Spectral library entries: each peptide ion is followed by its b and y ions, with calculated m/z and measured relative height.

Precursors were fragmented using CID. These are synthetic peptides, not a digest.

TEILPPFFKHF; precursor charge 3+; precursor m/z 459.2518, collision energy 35
166.086 / 30 <y1>; 231.098 / 320 <b2>; 303.145 / 30 <y2>; 344.182 / 80 <b3>; 411.719 / 60 <y6++>; 431.240 / 20 <y3>
516.787 / 260 <y8++>; 573.329 / 1000 <y9++>; 578.309 / 20 <y4>; 605.835 / 20 <b10++>; 637.850 / 70 <y10++>; 822.430 / 40 <y6>
919.482 / 40 <y7>

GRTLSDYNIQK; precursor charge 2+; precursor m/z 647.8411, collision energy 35
214.130 / 10 <b2>; 258.150 / 160 <b5++>; 275.171 / 90 <y2>; 315.178 / 20 <b3>; 388.255 / 70 <y3>; 397.196 / 20 <b7++>
428.262 / 50 <b4>; 454.217 / 60 <b8++>; 502.298 / 70 <y4>; 510.759 / 90 <b9++>; 515.294 / 60 <b5>; 574.788 / 50 <b10++>
619.330 / 10 <y10++>; 630.321 / 1000 <b6>; 665.362 / 510 <y5>; 780.389 / 30 <y6>; 793.384 / 120 <b7>; 867.421 / 50 <y7>
907.427 / 390 <b8>; 980.505 / 20 <y8>; 1020.511 / 500 <b9>; 1081.552 / 50 <y9>; 1148.569 / 320 <b10>

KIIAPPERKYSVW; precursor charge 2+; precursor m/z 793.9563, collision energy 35
304.166 / 10 <y2>; 355.270 / 50 <b3>; 426.307 / 240 <b4>; 532.780 / 20 <y8++>; 554.261 / 10 <y4>; 581.306 / 320 <y9++>
598.861 / 90 <b10++>; 616.825 / 100 <y10++>; 620.413 / 20 <b6>; 642.377 / 60 <b11++>; 673.367 / 380 <y11++>; 682.356 / 80 <y5>
691.911 / 840 <b12++>; 729.909 / 350 <y12++>; 749.456 / 110 <b7>; 838.457 / 90 <y6>; 905.557 / 30 <b8>; 967.500 / 30 <y7>
1033.652 / 50 <b9>; 1064.552 / 90 <y8>; 1161.605 / 1000 <y9>; 1196.715 / 30 <b10>; 1232.642 / 240 <y10>; 1345.726 / 100 <y11>
1458.810 / 10 <y12>

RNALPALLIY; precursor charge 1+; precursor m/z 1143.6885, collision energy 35
342.188 / 32 <b3>; 455.272 / 85 <b4>; 552.325 / 21 <b5>; 623.362 / 85 <b6>; 689.423 / 202 <y6>; 736.446 / 149 <b7>
802.507 / 43 <y7>; 849.531 / 404 <b8>; 873.544 / 11 <y8>; 962.615 / 1000 <b9>

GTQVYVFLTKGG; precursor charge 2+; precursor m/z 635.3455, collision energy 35
261.156 / 100 <y3>; 287.135 / 50 <b3>; 362.203 / 130 <y4>; 386.203 / 140 <b4>; 442.747 / 10 <y8++>; 475.287 / 90 <y5>
492.282 / 20 <y9++>; 549.267 / 270 <b5>; 556.311 / 60 <y10++>; 569.319 / 670 <b10++>; 597.830 / 480 <b11++>; 606.835 / 60 <y11++>
622.356 / 150 <y6>; 648.335 / 1000 <b6>; 721.424 / 110 <y7>; 795.404 / 250 <b7>; 884.488 / 170 <y8>; 908.488 / 190 <b8>
983.556 / 60 <y9>; 1009.535 / 310 <b9>; 1111.615 / 10 <y10>; 1137.630 / 170 <b10>

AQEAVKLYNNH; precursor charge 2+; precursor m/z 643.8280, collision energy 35
200.103 / 180 <b2>; 270.120 / 82 <y2>; 329.146 / 213 <b3>; 330.659 / 16 <y5++>; 370.719 / 98 <b7++>; 384.163 / 377 <y3>
394.706 / 33 <y6++>; 400.183 / 295 <b4>; 444.240 / 66 <y7++>; 452.250 / 295 <b8++>; 479.759 / 115 <y8++>; 499.251 / 361 <b5>
509.272 / 49 <b9++>; 544.280 / 606 <y9++>; 547.226 / 672 <y4>; 566.293 / 82 <b10++>; 608.309 / 229 <y10++>; 627.346 / 410 <b6>
660.310 / 508 <y5>; 740.430 / 394 <b7>; 788.405 / 1000 <y6>; 887.473 / 475 <y7>; 903.493 / 295 <b8>; 958.510 / 377 <y8>
1017.536 / 148 <b9>; 1087.553 / 508 <y9>; 1131.579 / 328 <b10>

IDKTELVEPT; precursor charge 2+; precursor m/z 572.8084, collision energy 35
217.118 / 280 <y2>; 229.118 / 20 <b2>; 346.161 / 170 <y3>; 357.213 / 30 <b3>; 445.229 / 30 <y4>; 458.261 / 40 <b4>
458.753 / 40 <y8++>; 464.753 / 20 <b8++>; 513.279 / 210 <b9++>; 516.266 / 40 <y9++>; 558.313 / 150 <y5>; 587.304 / 40 <b5>
687.356 / 40 <y6>; 700.388 / 90 <b6>; 788.404 / 40 <y7>; 799.456 / 1000 <b7>; 916.499 / 30 <y8>; 928.499 / 520 <b8>
1031.526 / 10 <y9>

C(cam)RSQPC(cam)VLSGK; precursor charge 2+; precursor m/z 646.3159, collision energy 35
204.134 / 120 <y2>; 291.166 / 390 <y3>; 315.145 / 20 <b5++>; 317.139 / 80 <b2>; 332.178 / 30 <y6++>; 380.705 / 40 <y7++>
395.160 / 110 <b6++>; 404.171 / 380 <b3>; 444.734 / 130 <y8++>; 488.250 / 60 <y9++>; 501.236 / 180 <b8++>; 503.319 / 120 <y5>
532.230 / 670 <b4>; 544.752 / 140 <b9++>; 566.301 / 100 <y10++>; 573.263 / 110 <b10++>; 629.282 / 520 <b5>; 663.349 / 70 <y6>
760.402 / 500 <y7>; 789.313 / 240 <b6>; 888.461 / 800 <y8>; 975.493 / 180 <y9>; 1001.466 / 1000 <b8>; 1088.498 / 430 <b9>
1145.519 / 360 <b10>

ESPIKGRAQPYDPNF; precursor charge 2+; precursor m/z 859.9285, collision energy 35
280.129 / 20 <y2>; 314.135 / 20 <b3>; 377.182 / 400 <y3>; 492.209 / 40 <y4>; 614.328 / 10 <b11++>; 646.823 / 10 <y11++>
655.272 / 10 <y5>; 671.841 / 590 <b12++>; 720.367 / 30 <b13++>; 752.325 / 380 <y6>; 768.436 / 70 <b7>; 777.389 / 160 <b14++>
795.407 / 20 <y14++>; 839.473 / 30 <b8>; 880.384 / 10 <y7>; 967.532 / 430 <b9>; 1064.585 / 10 <b10>; 1164.543 / 80 <y10>
1227.648 / 70 <b11>; 1342.675 / 1000 <b12>

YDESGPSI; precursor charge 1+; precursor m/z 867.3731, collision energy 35
279.098 / 80 <b2>; 316.187 / 1000 <y3>; 373.208 / 570 <y4>; 408.140 / 70 <b3>; 460.240 / 830 <y5>; 495.172 / 150 <b4>
552.194 / 420 <b5>; 589.283 / 580 <y6>; 649.246 / 150 <b6>; 704.310 / 80 <y7>; 736.278 / 820 <b7>